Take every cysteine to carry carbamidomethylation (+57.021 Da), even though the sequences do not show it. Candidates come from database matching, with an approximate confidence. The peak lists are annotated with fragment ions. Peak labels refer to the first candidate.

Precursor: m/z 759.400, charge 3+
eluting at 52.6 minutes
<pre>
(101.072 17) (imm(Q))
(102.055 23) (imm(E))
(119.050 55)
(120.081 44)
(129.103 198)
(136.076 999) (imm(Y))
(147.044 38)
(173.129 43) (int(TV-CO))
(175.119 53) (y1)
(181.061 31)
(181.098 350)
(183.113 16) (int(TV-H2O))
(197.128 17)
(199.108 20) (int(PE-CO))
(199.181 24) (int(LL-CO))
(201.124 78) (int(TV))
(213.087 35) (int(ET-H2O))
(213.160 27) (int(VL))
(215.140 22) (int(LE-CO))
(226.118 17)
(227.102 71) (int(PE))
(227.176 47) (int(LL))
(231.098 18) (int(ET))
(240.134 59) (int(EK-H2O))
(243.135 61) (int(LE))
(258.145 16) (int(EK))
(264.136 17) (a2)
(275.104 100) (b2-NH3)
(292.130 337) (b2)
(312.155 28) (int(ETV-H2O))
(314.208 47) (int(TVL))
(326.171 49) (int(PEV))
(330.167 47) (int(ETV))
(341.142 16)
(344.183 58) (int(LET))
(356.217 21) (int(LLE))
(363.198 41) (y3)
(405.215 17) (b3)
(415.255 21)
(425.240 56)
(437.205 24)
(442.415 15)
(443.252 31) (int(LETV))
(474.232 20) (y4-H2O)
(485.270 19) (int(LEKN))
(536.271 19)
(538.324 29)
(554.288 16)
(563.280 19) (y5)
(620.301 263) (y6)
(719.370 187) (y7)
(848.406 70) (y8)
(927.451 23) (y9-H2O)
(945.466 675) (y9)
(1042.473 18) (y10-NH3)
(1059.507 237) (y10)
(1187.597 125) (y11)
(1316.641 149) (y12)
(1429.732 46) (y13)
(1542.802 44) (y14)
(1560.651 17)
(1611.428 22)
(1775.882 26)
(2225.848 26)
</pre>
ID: YQLETVLLEKNPEVGAETSR
Confidence: confident
Modified residues: none; Share of listed intensity explained: 81%; Backbone bonds with an ion: 14 of 19; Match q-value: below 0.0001; Observed mass: 2275.178 Da

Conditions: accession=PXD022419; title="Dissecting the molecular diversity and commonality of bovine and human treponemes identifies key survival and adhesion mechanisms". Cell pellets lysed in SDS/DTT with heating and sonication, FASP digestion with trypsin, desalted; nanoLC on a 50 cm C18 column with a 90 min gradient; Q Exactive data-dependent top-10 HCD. Sample conditions: material: cell pellet. Proteolysis: trypsin. Analysis was carried out on Q Exactive.